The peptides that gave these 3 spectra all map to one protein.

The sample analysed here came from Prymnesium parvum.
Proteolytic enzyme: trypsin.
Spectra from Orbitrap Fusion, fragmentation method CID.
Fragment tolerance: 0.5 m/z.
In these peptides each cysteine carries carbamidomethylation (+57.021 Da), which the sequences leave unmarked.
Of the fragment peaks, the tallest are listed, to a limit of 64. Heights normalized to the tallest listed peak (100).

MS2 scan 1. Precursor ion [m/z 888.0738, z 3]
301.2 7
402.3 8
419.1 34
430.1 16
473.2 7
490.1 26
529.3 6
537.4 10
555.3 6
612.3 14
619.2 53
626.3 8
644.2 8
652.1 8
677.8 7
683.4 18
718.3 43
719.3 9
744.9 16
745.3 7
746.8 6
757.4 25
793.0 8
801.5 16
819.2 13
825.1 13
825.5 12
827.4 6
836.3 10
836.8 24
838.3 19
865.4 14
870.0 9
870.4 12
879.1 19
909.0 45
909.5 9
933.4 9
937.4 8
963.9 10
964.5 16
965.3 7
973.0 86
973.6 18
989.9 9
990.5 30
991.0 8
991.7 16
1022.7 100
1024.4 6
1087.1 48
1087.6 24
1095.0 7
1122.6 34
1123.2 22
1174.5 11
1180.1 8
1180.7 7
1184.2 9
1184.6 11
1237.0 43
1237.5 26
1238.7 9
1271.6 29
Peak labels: b3 at 419.1 | b4-NH3 at 473.2 | b4 at 490.1 | y5 at 612.3 | b5 at 619.2 | b6 at 718.3 | b6 M+1 at 719.3 | y12 2+ at 744.9 | y13 2+ at 801.5 | y21 3+ at 825.5 | y14 2+ at 865.4 | y15 2+ at 909.0 | b8 at 933.4 | y16 2+ at 973.0 | y17 2+ at 1022.7 | y18 2+ at 1087.1 | y19 2+ at 1122.6 | b10 at 1174.5 | y20 2+ at 1180.1 | y21 2+ at 1237.0
What it could be:
1. (ac)-M(ox)NDAEVQSQINQM(ox)VQFIHQEAK - 0.99

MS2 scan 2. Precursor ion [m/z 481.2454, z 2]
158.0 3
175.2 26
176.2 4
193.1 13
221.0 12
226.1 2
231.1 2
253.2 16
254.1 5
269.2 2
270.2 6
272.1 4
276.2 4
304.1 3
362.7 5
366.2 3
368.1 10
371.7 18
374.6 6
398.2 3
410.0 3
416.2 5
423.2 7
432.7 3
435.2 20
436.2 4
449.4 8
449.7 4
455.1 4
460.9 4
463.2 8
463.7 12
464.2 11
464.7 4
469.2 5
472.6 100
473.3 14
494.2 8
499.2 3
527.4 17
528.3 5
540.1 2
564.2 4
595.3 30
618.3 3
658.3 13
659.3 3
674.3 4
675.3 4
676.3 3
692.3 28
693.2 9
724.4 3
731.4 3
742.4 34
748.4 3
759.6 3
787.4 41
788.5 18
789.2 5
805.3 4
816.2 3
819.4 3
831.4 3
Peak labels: y1 at 175.2 | b2-NH3 at 253.2 | b2 at 270.2 | y2 at 304.1 | b3 at 398.2 | y3 at 435.2 | y3 M+1 at 436.2 | parent-H2O 2+ at 472.6 | b4 at 527.4 | b4 M+1 at 528.3 | y4 at 564.2 | b5 at 658.3 | b5 M+1 at 659.3 | y5-H2O at 674.3 | y5 at 692.3 | y5 M+1 at 693.2 | b6 at 787.4 | b6 M+1 at 788.5 | y6-NH3 at 831.4
What it could be:
1. IRQEMER - 0.98

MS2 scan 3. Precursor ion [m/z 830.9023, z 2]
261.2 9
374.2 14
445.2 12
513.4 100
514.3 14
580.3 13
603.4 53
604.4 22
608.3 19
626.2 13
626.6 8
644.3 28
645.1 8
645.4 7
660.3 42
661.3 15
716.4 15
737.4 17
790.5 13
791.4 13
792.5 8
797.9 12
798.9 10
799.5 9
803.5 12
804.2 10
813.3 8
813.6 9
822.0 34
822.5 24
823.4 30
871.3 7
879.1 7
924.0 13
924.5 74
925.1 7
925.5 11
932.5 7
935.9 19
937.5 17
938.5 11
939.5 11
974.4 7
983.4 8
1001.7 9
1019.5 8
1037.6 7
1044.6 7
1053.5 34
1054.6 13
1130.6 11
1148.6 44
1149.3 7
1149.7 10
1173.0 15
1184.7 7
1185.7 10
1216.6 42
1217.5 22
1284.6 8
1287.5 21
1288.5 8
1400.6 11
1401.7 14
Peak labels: b2 at 261.2 | b3 at 374.2 | b4 at 445.2 | y4 at 513.4 | y4 M+1 at 514.3 | a5 at 580.3 | b5 at 608.3 | y10 2+ at 644.3 | y5 at 660.3 | y5 M+1 at 661.3 | b6 at 737.4 | parent-H2O 2+ at 822.0 | y6 at 823.4 | y7 at 924.5 | b8-H2O at 983.4 | y8 at 1053.5 | y8 M+1 at 1054.6 | b9 at 1148.6 | y9 at 1216.6 | y9 M+1 at 1217.5 | y10 at 1287.5 | y10 M+1 at 1288.5 | y11 at 1400.6
What it could be:
1. LM(ox)LAYETYM(ox)PQLR - 0.99

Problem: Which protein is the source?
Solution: V-type proton ATPase subunit E (AB1Y20_000141, A0AB34K799).

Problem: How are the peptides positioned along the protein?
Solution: MNDAEVQSQINQMVQFIHQEAK (1-22), IRQEMER (51-57), LMLAYETYMPQLR (203-215).

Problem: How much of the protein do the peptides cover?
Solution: The coverage comes to 42 of 220 residues, or 19%.